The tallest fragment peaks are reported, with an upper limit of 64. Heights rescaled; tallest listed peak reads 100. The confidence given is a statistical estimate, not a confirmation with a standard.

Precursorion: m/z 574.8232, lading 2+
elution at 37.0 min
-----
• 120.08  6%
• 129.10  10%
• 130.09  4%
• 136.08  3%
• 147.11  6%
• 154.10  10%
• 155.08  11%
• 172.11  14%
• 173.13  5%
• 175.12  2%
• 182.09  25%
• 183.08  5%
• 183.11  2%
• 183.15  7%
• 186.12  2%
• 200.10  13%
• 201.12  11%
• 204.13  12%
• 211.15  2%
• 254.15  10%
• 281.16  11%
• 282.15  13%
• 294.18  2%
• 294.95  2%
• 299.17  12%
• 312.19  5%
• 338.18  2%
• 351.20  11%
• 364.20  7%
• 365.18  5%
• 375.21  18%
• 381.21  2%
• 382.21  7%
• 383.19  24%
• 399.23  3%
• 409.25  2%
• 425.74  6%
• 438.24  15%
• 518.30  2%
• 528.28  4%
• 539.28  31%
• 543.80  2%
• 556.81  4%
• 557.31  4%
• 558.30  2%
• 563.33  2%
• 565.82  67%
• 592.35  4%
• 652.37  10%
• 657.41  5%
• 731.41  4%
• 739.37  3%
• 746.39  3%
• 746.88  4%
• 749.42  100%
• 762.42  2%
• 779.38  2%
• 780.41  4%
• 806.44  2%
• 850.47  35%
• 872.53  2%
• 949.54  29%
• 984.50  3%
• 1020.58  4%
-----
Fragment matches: 147.11 -> y1 +K | 204.13 -> y2 +G | 351.20 -> y3 +F | 438.24 -> y4 +S | 539.28 -> y5 +T | 652.37 -> y6 +I | 749.42 -> y7 +P | 375.21 -> y7^2 | 850.47 -> y8 +T | 425.74 -> y8^2 | 949.54 -> y9 +V | 1020.58 -> y10 +A | 200.10 -> b2 +QA | 299.17 -> b3 +V | 129.10 -> y1-H2O | 130.09 -> y1-NH3 | 186.12 -> y2-H2O | 731.41 -> y7-H2O | 182.09 -> b2-H2O | 183.08 -> b2-NH3 | 281.16 -> b3-H2O | 282.15 -> b3-NH3 | 382.21 -> b4-H2O | 383.19 -> b4-NH3 | 592.35 -> b6-H2O | 172.11 -> a2 | 565.82 -> precursor-H2O^2 | 173.13 -> internal-VT-CO | 183.11 -> internal-VT-H2O | 183.15 -> internal-PI-CO | 201.12 -> internal-VT | 211.15 -> internal-PI | 294.18 -> internal-TPI-H2O | 312.19 -> internal-TPI | 399.23 -> internal-PITS | 120.08 -> imm. F
Match: QAVTPITSFGK (0.99)
PTMs: none | Molecular formula: C52H85N13O16 | Calculated monoisotopic mass: 1147.6237 Da | Mass error: +7.1 ppm | Explained intensity: 84% | Protein: DCC-interacting protein 13-beta (APPL2, Q8NEU8) | Precursor neutral mass: 1147.632 Da

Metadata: Source organism: Homo sapiens. These are HCD spectra.